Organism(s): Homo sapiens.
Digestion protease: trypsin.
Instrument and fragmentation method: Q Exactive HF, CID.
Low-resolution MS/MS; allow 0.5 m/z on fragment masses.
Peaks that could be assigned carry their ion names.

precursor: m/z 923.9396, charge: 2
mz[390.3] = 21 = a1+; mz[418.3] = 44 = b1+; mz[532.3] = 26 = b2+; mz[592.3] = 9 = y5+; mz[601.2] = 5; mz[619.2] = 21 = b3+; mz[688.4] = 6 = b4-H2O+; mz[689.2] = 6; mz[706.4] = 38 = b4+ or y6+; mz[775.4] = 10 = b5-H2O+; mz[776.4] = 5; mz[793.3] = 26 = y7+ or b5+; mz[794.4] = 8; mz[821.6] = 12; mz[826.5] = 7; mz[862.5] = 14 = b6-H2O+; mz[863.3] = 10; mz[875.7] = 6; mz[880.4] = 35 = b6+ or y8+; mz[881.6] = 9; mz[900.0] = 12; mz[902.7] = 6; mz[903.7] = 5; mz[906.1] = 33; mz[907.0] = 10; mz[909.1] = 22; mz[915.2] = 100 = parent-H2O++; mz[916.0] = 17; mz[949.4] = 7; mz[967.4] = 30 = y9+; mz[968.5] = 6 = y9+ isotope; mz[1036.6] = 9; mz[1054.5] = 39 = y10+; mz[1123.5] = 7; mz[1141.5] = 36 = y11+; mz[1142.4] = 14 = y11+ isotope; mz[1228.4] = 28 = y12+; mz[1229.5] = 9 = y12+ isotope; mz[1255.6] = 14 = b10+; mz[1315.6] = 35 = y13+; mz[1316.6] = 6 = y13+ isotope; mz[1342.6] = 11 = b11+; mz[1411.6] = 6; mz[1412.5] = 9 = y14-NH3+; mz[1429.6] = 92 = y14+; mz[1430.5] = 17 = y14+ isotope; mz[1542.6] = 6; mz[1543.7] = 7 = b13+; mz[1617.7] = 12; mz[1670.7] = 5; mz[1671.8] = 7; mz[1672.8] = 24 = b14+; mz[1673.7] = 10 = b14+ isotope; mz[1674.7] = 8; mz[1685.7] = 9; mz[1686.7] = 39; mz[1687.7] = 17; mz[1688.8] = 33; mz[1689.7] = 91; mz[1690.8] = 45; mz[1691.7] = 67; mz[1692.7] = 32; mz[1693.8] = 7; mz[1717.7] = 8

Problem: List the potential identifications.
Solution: [TMTpro]-LNSSSSSSSNSSNER, 99%

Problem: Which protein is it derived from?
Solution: Cullin-4B (CUL4B, Q13620), residues 59 to 73.